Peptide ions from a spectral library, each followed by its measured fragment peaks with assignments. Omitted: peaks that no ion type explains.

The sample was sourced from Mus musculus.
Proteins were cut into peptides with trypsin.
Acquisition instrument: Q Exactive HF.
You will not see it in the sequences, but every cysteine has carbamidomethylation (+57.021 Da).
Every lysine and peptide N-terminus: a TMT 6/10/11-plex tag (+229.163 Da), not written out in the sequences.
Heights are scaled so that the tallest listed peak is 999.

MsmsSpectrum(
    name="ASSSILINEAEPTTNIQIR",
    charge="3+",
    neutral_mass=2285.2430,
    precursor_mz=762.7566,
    mz=np.array([158.093, 171.113, 173.092, 175.119, 181.097, 183.077, 199.108, 199.181, 200.139, 201.087, 201.123, 216.098, 226.082, 227.176, 228.134, 230.170, 242.150, 244.093, 271.177, 273.212, 282.145, 288.203, 297.119, 300.155, 301.207, 315.130, 329.182, 341.218, 356.193, 357.177, 388.239, 399.236, 414.198, 416.261, 475.272, 527.283, 529.345, 534.309, 544.293, 562.304, 626.363, 643.388, 647.393, 655.342, 657.377, 675.388, 744.437, 760.478, 788.472, 845.484, 873.561, 901.556, 924.526, 925.510, 942.537, 1015.599, 1053.568, 1071.580, 1142.617, 1385.701]),
    intensity=np.array([55, 78, 30, 224, 37, 34, 63, 48, 21, 30, 23, 144, 125, 36, 112, 358, 60, 206, 35, 31, 39, 64, 25, 25, 104, 70, 31, 21, 30, 48, 93, 40, 100, 78, 122, 67, 67, 91, 216, 752, 33, 72, 248, 35, 159, 999, 120, 59, 814, 116, 25, 113, 42, 38, 653, 28, 34, 100, 91, 30]),
    ann=["y1-NH3", "int. PT-CO", "int. EA-CO", "y1", "int. PT-H2O", "int. EA-H2O", "int. PT", "int. IL-CO", "int. IN-CO", "int. EA", "int. SI", "int. TN", "int. NE-H2O", "int. IL", "int. IN", "cleaved tag", "int. IQ", "int. NE", "y2-NH3", "a1", "int. PTT-H2O", "y2", "int. NEA-H2O", "int. PTT", "b1", "int. NEA", "int. TNI", "int. LIN", "int. NIQ", "int. INE", "b2", "y3-NH3", "int. PTTN", "y3", "b3", "y9-H2O^2+", "y4", "a4", "b4-H2O", "b4", "y5-NH3", "y5", "a5", "int. PTTNIQ", "b5-H2O", "b5", "y6", "a6", "b6", "y7", "a7", "b7", "y8-H2O", "y8-NH3", "y8", "b8", "y9-H2O", "y9", "y10", "y12"]
)
Estimated confidence: confident

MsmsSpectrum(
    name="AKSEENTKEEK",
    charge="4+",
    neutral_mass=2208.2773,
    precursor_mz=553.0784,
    mz=np.array([230.171, 273.213, 301.207, 329.736, 373.253, 376.276, 437.774, 487.308, 488.298, 496.313, 502.295, 505.319, 525.983, 546.838, 548.574, 548.823, 559.317, 568.996, 603.860, 609.843, 612.011, 616.351, 634.362, 668.380, 702.400, 776.418, 874.540, 1003.586, 1117.628]),
    intensity=np.array([999, 87, 92, 30, 23, 274, 125, 34, 83, 51, 61, 173, 23, 32, 34, 22, 73, 27, 37, 26, 59, 36, 164, 32, 36, 37, 30, 26, 39]),
    ann=["cleaved tag", "a1", "b1", "b2^2+", "b3^2+", "y1", "b4^2+", "y2-H2O", "y2-NH3", "y4^2+", "b5^2+", "y2", "b8^3+", "y5^2+", "precursor-H2O^4+", "precursor-NH3^4+", "b6^2+", "b9^3+", "y6^2+", "b7^2+", "b10^3+", "y3-H2O", "y3", "y7^2+", "int. ENTK", "y9^2+", "b4", "b5", "b6"]
)
Estimated confidence: confident

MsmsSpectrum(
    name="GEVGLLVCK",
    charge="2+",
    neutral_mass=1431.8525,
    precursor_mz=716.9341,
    mz=np.array([143.118, 171.113, 230.170, 259.197, 270.181, 284.196, 287.192, 376.275, 388.239, 416.234, 487.308, 515.303, 536.307, 544.329, 572.324, 635.375, 657.413, 685.408, 748.459, 770.498, 798.492, 897.560, 918.566, 1017.632, 1057.588]),
    intensity=np.array([11, 33, 999, 36, 12, 45, 137, 340, 237, 424, 128, 120, 310, 14, 358, 181, 226, 442, 117, 57, 305, 110, 99, 53, 14]),
    ann=["int. GL-CO", "int. GL", "cleaved tag", "a1", "int. VGL", "int. GLL", "b1", "y1", "a2", "b2", "a3", "b3", "y2", "a4", "b4", "y3", "a5", "b5", "y4", "a6", "b6", "b7", "y6", "y7", "b8"]
)
Estimated confidence: confident

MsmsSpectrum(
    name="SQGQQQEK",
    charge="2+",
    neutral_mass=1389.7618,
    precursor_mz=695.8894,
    mz=np.array([230.170, 257.125, 289.207, 317.202, 376.276, 417.266, 445.261, 487.308, 502.282, 505.318, 602.346, 630.342, 633.377, 687.378, 730.405, 744.411, 758.399, 761.436, 886.458, 946.516, 987.506, 1015.499, 1074.575]),
    intensity=np.array([999, 20, 101, 211, 294, 96, 150, 34, 88, 124, 97, 210, 66, 78, 63, 49, 85, 37, 104, 84, 23, 114, 20]),
    ann=["cleaved tag", "int. QQ", "a1", "b1", "y1", "a2", "b2", "y2-H2O", "b3", "y2", "a4", "b4", "y3", "precursor-NH3^2+", "a5", "y4-NH3", "b5", "y4", "b6", "y6", "a7", "b7", "y7"]
)
Estimated confidence: confident

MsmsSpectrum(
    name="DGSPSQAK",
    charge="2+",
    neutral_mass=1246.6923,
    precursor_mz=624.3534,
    mz=np.array([230.170, 313.151, 345.197, 374.224, 376.276, 384.188, 402.219, 447.313, 461.256, 471.241, 489.251, 558.347, 575.372, 615.840, 645.340, 662.404, 673.337, 759.457, 773.399, 801.395, 844.434, 854.421, 872.432, 903.510]),
    intensity=np.array([999, 18, 271, 20, 323, 30, 180, 172, 260, 26, 346, 24, 73, 16, 52, 99, 94, 263, 88, 126, 21, 19, 70, 135]),
    ann=["cleaved tag", "int. PSQ", "b1", "a2", "y1", "int. PSQA", "b2", "y2", "a3", "b3-H2O", "b3", "y3-NH3", "y3", "precursor-NH3^2+", "a5", "y4", "b5", "y5", "a6", "b6", "a7", "b7-H2O", "b7", "y7"]
)
Estimated confidence: confident

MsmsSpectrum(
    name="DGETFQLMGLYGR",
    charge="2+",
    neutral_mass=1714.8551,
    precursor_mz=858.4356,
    mz=np.array([120.081, 136.076, 158.093, 175.119, 215.114, 230.171, 232.141, 302.153, 345.198, 378.178, 395.205, 402.219, 503.267, 531.262, 565.310, 604.314, 614.299, 632.310, 696.352, 751.383, 779.379, 809.436, 879.442, 907.438, 1020.521, 1084.563, 1185.611, 1208.584, 1371.674]),
    intensity=np.array([195, 158, 83, 142, 64, 999, 40, 71, 172, 89, 37, 58, 87, 155, 54, 39, 51, 184, 59, 55, 152, 44, 70, 316, 101, 46, 68, 69, 194]),
    ann=["imm. F", "imm. Y", "y1-NH3", "y1", "y2-NH3", "cleaved tag", "y2", "int. LMG", "b1", "y3-NH3", "y3", "b2", "a3", "b3", "y5", "a4", "b4-H2O", "b4", "y6", "a5", "b5", "y7", "a6", "b6", "b7", "y9", "y10", "b9", "y12"]
)
Estimated confidence: confident